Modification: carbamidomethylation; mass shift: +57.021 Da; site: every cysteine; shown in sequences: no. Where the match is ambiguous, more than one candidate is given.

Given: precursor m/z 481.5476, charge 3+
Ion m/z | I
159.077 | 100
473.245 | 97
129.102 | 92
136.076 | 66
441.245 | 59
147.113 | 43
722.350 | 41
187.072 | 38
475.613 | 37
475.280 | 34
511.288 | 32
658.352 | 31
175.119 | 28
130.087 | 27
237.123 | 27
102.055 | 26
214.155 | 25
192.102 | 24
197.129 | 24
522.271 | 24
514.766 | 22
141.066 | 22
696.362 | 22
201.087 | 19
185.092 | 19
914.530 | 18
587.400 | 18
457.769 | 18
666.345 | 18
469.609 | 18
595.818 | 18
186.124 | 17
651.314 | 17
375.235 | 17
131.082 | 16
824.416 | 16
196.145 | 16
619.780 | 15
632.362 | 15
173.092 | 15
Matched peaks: 102.055 is E immonium, 129.102 is y1-H2O, 130.087 is y1-NH3, 147.113 is y1, 159.077 is a2, 187.072 is b2, 619.780 is y11-H2O^2, 666.345 is y5, 824.416 is y7
Proposed sequence: DAETSDSAFDKEK - 90%
Mods: none
Formula: C59H91N15O27
Precursor mass error: +0.1 ppm
From protein: Chaperonin cpn60 (CPN, D7FM88)
Protein positions: 424-436
Species: Ectocarpus siliculosus
Observed mass: 1441.621 Da

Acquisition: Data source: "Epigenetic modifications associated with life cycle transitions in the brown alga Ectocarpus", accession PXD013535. The biological source of the sample is Ectocarpus siliculosus. Recorded for this sample: strain: Ec32; material: histones from isolated nuclei; extract: acid-extracted histones, SDS-PAGE gel band, protease digest. The proteins had been digested by trypsin. Recorded with HCD fragmentation (instrument: Q Exactive HF-X).